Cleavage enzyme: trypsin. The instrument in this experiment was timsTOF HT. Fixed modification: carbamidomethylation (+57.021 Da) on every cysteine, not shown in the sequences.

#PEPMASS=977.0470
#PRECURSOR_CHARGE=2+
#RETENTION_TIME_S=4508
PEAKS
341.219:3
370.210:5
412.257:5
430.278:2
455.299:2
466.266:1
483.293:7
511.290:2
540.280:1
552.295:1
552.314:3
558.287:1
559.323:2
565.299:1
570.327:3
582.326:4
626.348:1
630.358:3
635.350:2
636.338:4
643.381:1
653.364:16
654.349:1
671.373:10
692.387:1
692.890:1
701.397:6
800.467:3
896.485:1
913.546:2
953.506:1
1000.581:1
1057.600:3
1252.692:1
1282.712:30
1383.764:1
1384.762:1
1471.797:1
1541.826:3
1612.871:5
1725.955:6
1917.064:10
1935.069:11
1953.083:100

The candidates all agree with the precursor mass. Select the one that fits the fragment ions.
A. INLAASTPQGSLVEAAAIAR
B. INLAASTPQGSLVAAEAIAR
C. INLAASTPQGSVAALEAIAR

Pick B, INLAASTPQGSLVAAEAIAR. A count of matched b and y ions gives 20 for A, 22 for B and 18 for C.

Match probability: 99%
Fragment matches:
  341.22 b3
  370.21 int NLAA
  412.26 b4
  430.28 y4
  455.30 a5
  466.27 b5-NH3
  483.29 b5
  552.31 b6-H2O
  559.32 y5
  570.33 b6
  582.33 int PQGSLV
  630.36 y6
  643.38 a7
  653.36 b7-H2O
  654.35 b7-NH3
  671.37 b7
  692.39 y14^2
  692.89 y14^2 13C
  701.40 y7
  800.47 y8
  896.49 b9
  913.55 y9
  953.51 b10
  1000.58 y10
  1057.60 y11
  1252.69 b13
  1282.71 y13
  1383.76 y14
  1384.76 y14 13C
  1541.83 y16
  1612.87 y17
  1725.96 y18
  1953.08 p